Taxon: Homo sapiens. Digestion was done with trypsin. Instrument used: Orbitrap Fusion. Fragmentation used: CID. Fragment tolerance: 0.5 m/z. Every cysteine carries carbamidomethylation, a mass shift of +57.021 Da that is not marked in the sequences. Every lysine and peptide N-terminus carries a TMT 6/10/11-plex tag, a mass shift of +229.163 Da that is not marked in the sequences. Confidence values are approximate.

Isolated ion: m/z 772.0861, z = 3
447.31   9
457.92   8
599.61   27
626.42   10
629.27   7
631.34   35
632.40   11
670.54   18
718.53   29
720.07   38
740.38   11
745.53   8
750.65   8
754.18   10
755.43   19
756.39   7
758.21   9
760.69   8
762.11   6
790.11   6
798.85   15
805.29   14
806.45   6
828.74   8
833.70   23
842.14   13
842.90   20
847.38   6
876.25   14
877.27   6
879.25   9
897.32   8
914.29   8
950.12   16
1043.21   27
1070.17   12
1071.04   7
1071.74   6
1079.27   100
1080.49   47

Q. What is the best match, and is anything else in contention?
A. GEAAAERPGEAAVASSPSKA (very strong, 99%)

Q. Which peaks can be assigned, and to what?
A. y2 (447.31); b7^2+ (457.92); b10^2+ (599.61); b5 (629.27); y4 (631.34); y4 isotope (632.40); b12^2+ (670.54); y5 (718.53); b13^2+ (720.07); b6-H2O (740.38); b14^2+ (755.43); b6 (758.21); b15^2+ (798.85); y6 (805.29); y6 isotope (806.45); b16^2+ (842.14); y7 (876.25); y7 isotope (877.27); y16^2+ (879.25); b7-NH3 (897.32); b7 or y17^2+ (914.29); y18^2+ (950.12)

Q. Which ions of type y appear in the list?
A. y2, y4, y5, y6, y7, y16 and y18.

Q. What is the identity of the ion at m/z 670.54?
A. m/z 670.54 is labelled b12^2+, which refers to the first 12 residues (GEAAAERPGEAA), charge 2+.

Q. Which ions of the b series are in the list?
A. b5, b6, b7, b10, b12, b13, b14, b15 and b16.